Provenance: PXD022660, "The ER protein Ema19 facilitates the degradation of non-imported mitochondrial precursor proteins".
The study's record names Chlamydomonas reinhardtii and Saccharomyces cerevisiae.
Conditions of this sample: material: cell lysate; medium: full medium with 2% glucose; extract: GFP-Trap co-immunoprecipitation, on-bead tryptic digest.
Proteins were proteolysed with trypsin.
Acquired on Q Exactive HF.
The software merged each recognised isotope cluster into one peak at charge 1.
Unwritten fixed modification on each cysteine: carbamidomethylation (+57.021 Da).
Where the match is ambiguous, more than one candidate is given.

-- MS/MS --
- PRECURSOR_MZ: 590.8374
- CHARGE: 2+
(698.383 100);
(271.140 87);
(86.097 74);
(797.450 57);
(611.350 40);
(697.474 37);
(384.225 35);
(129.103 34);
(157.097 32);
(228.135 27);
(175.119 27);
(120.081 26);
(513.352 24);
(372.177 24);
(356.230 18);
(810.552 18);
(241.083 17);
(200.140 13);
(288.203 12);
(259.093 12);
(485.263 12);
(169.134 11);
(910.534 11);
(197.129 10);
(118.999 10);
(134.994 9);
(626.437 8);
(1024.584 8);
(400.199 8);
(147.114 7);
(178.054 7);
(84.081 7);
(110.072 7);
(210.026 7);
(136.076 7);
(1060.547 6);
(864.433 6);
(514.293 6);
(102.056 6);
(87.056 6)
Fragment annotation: 175.119 -> y1 | 288.203 -> y2 | 514.293 -> y4 | 611.350 -> y5 | 698.383 -> y6 | 797.450 -> y7 | 910.534 -> y8 | 1024.584 -> y9 | 157.097 -> b1 | 271.140 -> b2 | 384.225 -> b3 | 129.103 -> a1 | 356.230 -> a3 | 200.140 -> int NL-CO | 228.135 -> int NL | 86.097 -> immonium L/I | 87.056 -> immonium N | 102.056 -> immonium E
Candidate: [Carbamyl]-INLVSPPELR
Probability: 90%
Modified residues: carbamylation on the N-terminus
Formula: C52H89N15O16
Monoisotopic mass: 1179.6612 Da
Precursor error: -0.8 ppm
Explained intensity: 68%
Bonds covered: 8 of 9
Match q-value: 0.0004